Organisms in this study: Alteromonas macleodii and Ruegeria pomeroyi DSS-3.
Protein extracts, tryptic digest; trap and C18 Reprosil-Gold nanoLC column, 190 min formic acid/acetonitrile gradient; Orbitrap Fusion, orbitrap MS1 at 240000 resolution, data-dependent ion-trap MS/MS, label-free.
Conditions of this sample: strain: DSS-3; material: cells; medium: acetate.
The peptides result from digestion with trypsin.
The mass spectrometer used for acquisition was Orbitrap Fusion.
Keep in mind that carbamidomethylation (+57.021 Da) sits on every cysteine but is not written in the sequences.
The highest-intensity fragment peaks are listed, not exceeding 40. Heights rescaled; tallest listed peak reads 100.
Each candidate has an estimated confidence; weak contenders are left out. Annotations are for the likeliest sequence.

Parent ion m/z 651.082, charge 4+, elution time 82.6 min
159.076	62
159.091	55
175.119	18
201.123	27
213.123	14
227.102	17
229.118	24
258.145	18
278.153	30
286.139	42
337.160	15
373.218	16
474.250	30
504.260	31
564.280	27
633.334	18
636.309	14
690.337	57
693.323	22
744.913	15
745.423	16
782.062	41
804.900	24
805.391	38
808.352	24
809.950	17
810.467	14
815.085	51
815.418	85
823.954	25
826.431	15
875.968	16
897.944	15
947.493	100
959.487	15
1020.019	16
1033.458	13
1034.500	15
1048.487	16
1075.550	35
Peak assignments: 815.418 = y21^3 13C; 159.076 = b2; 815.085 = y21^3; 782.062 = y20^3; 278.153 = y2; 564.280 = y5; 823.954 = b15^2; 808.352 = y7; 693.323 = y6; 258.145 = b3
Ranked matches: {"SAVLDRPVPQRLEGQFDESAQMK": "90%"}
Formula: C111H181N33O37S
Backbone bonds with an ion: 7 of 22
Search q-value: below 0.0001
Protein's organism: Ruegeria pomeroyi
Observed mass: 2600.299 Da
Stretches of unproven order: S1-A2, L4-Q15, S19-Q21, M22-K23